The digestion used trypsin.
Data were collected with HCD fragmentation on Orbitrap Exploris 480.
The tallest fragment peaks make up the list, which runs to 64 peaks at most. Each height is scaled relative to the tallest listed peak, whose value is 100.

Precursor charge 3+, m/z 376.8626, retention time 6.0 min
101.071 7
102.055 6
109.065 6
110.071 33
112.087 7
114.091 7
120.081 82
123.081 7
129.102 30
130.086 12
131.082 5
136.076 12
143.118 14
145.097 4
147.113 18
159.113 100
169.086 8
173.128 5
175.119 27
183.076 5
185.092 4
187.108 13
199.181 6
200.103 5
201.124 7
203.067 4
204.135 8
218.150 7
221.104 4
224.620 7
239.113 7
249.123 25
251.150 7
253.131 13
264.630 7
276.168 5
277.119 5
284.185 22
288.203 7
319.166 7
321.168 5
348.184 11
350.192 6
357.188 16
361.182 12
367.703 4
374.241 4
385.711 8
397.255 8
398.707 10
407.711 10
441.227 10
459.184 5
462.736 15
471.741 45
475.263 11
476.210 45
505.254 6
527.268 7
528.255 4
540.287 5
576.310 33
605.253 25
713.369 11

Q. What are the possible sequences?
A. SVGATHTVNSR (high)

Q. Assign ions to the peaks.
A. {"175.119": "y(1)", "475.263": "y(4)", "576.310": "y(5)", "713.369": "y(6)", "357.188": "y(6)²⁺", "407.711": "y(7)²⁺", "471.741": "y(9)²⁺", "187.108": "b(2)", "348.184": "y(6)-H2O²⁺", "398.707": "y(7)-H2O²⁺", "462.736": "y(9)-H2O²⁺", "159.113": "a(2)", "110.071": "imm. H", "112.087": "imm. R-NH3"}

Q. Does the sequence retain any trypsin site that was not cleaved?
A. None were missed.